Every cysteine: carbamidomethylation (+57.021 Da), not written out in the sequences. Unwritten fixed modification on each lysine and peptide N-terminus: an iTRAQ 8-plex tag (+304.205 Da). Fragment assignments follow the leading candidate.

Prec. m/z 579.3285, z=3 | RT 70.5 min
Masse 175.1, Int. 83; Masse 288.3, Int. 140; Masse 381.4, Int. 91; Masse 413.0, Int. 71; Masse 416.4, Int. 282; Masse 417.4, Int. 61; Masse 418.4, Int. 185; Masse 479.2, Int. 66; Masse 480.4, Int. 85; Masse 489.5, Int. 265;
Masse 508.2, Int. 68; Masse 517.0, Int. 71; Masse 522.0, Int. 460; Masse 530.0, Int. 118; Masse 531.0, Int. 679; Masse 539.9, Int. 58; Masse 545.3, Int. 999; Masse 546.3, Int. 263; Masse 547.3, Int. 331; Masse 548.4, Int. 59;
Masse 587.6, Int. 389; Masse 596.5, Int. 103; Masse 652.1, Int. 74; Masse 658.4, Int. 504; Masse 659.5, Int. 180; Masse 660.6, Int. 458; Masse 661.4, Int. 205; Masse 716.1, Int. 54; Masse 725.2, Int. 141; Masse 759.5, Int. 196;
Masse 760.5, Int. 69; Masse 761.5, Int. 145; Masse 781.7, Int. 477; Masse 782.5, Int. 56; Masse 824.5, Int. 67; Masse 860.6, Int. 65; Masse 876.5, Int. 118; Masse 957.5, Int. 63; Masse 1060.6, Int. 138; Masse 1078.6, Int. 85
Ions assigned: 175.1 = y_1, 288.3 = y_2, 416.4 = y_3, 545.3 = y_4, 658.4 = y_5, 759.5 = y_6, 860.6 = y_7, 418.4 = b_1, 547.3 = b_2, 761.5 = b_4, 381.4 = b_4²⁺, 876.5 = b_5, 489.5 = b_6²⁺, 1078.6 = b_7, 539.9 = b_7²⁺, 596.5 = b_8²⁺, 725.2 = b_10²⁺, 781.7 = b_11²⁺, 957.5 = y_8-H2O, 479.2 = y_8-H2O²⁺, 530.0 = y_9-H2O²⁺, 480.4 = b_6-H2O²⁺, 1060.6 = b_7-H2O, 531.0 = b_7-H2O²⁺, 587.6 = b_8-H2O²⁺, 652.1 = b_9-H2O²⁺, 716.1 = b_10-H2O²⁺, 417.4 = y_3+i, 546.3 = y_4+i, 548.4 = b_2+i, 659.5 = y_5+i, 760.5 = y_6+i
Potential peptides:
- IELTDTTLEQIR | 99%
PTMs: only the fixed ones
Theoretical neutral mass: 1734.9670 Da
Bonds covered: 10 of 11
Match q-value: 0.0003
Residues whose order the peaks leave open: L3-T4

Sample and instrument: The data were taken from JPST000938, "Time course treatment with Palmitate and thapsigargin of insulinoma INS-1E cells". Origin (species): Rattus rattus. Recorded for this sample: material: INS-1E insulinoma cells; strain: INS-1E. Proteolysis was carried out with trypsin. Spectra from LTQ Orbitrap Velos, fragmentation method CID. Fragment tolerance: 0.5 m/z.